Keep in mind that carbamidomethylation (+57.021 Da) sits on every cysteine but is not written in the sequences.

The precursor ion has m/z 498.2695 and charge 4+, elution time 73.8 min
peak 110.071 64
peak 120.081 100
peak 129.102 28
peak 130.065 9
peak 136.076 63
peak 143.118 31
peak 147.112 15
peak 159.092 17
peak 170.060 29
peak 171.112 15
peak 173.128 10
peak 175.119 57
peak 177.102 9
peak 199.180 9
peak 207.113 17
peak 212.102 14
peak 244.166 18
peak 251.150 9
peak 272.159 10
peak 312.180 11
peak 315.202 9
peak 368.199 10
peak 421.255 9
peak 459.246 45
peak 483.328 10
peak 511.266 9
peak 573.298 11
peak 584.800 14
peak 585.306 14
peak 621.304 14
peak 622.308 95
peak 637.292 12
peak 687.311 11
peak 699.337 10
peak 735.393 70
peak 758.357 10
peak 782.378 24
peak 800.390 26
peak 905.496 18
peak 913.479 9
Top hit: LGLHYDTLATGIIYFHR
Confidence: almost certain, 99%
PTMs: none | Formula: C94H140N24O24 | Calculated mass: 1989.0472 Da | Error: +0.8 ppm | Share of listed intensity explained: 70% | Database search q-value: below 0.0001
Peaks accounted for:
peak 110.071 64 = imm. H
peak 120.081 100 = imm. F
peak 129.102 28 = none
peak 130.065 9 = none
peak 136.076 63 = imm. Y
peak 143.118 31 = a2
peak 147.112 15 = none
peak 159.092 17 = none
peak 170.060 29 = none
peak 171.112 15 = b2
peak 173.128 10 = none
peak 175.119 57 = y1
peak 177.102 9 = none
peak 199.180 9 = none
peak 207.113 17 = none
peak 212.102 14 = none
peak 244.166 18 = none
peak 251.150 9 = internal LH
peak 272.159 10 = internal TGI
peak 312.180 11 = y2
peak 315.202 9 = none
peak 368.199 10 = y5²⁺
peak 421.255 9 = b4
peak 459.246 45 = y3
peak 483.328 10 = none
peak 511.266 9 = none
peak 573.298 11 = none
peak 584.800 14 = none
peak 585.306 14 = none
peak 621.304 14 = none
peak 622.308 95 = y4
peak 637.292 12 = none
peak 687.311 11 = none
peak 699.337 10 = b6
peak 735.393 70 = y5
peak 758.357 10 = none
peak 782.378 24 = b7-H2O
peak 800.390 26 = b7
peak 905.496 18 = y7
peak 913.479 9 = b8

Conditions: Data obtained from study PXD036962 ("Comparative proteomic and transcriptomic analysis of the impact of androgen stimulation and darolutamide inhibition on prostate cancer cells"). This one is from Homo sapiens. The sample: strain: VCaP; material: prostate cancer cell line. The sample was digested using trypsin. Acquired on Q Exactive Plus with HCD.